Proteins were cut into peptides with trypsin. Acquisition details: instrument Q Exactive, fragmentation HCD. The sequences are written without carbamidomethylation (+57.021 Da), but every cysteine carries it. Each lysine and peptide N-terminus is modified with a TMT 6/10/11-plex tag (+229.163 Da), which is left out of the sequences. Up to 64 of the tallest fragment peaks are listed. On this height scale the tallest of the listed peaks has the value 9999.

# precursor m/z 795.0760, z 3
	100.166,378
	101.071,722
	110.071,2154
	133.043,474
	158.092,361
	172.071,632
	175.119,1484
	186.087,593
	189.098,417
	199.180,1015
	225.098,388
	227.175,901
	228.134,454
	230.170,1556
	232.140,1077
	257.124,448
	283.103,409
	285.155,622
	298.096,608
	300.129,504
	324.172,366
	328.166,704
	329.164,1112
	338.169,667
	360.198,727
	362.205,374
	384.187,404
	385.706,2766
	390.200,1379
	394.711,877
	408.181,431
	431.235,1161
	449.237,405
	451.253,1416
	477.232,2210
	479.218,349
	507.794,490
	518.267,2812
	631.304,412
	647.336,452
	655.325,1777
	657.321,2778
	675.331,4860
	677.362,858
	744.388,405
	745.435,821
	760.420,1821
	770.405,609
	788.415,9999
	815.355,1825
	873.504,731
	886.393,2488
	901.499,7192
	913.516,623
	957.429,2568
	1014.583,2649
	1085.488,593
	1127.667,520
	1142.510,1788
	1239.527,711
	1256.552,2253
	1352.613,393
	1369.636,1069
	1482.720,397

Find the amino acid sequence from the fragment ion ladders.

The precursor ion (m/z 795.0760, charge 3+) has a neutral mass of 2382.206 Da.

y series, reading in from the C-terminus, initial value water plus a proton (19.018):
y1 175.119: +156.101 = R
y2 232.140: +57.021 = G
y3 360.198: +128.058 = Q
y4 431.235: +71.037 = A
y5 518.267: +87.032 = S
y6 655.325: +137.058 = H
y7 815.355: +160.030 = C(+57.02)
y8 886.393: +71.038 = A
y9 957.429: +71.036 = A
y10 1085.488: +128.059 = Q
y11 1142.510: +57.022 = G
y12 1256.552: +114.042 = N
y13 1369.636: +113.084 = L/I
y14 1482.720: +113.084 = L/I
How far from the last y ion to MH+? 900.49 = residues left unassigned

b series, N-terminal end first, starting from the mass of a proton (1.007):
b1 390.200: +389.193 = C(+57.02) with the terminal +229.16
b2 477.232: +87.032 = S
b4 675.331: +198.099 = perhaps P + T (order unknown)
b5 788.415: +113.084 = L/I
b6 901.499: +113.084 = L/I
b7 1014.583: +113.084 = L/I
b8 1127.667: +113.084 = L/I

What the steps support is CS<198.099>LLLLNGQAACHSAQGR; they leave the rest open. Read L as L or I.

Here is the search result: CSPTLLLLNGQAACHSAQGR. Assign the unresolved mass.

- PT: calculated 198.100, observed 198.099
Its calculated mass is 2382.210 Da, and the precursor gives 2382.206.

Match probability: 0.99
Fragment annotation:
| m/z | ion |
|---|---|
| 101.07 | imm(Q) |
| 110.07 | imm(H) |
| 133.04 | imm(C(cam)) |
| 158.09 | y1-NH3 |
| 172.07 | int(NG) |
| 175.12 | y1 |
| 186.09 | int(GQ) |
| 199.18 | int(LL-CO) |
| 225.10 | int(HS) |
| 227.18 | int(LL) |
| 228.13 | int(LN) |
| 230.17 | tag ion |
| 232.14 | y2 |
| 257.12 | int(GQA) |
| 285.16 | int(LNG) |
| 298.10 | int(CH) |
| 300.13 | int(NGQ) |
| 328.17 | y6^2 |
| 360.20 | y3 |
| 362.21 | a1 |
| 390.20 | b1 |
| 408.18 | y7^2 |
| 431.24 | y4 |
| 449.24 | a2 |
| 477.23 | b2 |
| 479.22 | y9^2 |
| 518.27 | y5 |
| 647.34 | a4 |
| 655.33 | y6 |
| 657.32 | b4-H2O |
| 675.33 | b4 |
| 760.42 | a5 |
| 770.41 | b5-H2O |
| 788.42 | b5 |
| 815.36 | y7 |
| 873.50 | a6 |
| 886.39 | y8 |
| 901.50 | b6 |
| 957.43 | y9 |
| 1014.58 | b7 |
| 1085.49 | y10 |
| 1127.67 | b8 |
| 1142.51 | y11 |
| 1239.53 | y12-NH3 |
| 1256.55 | y12 |
| 1352.61 | y13-NH3 |
| 1369.64 | y13 |
| 1482.72 | y14 |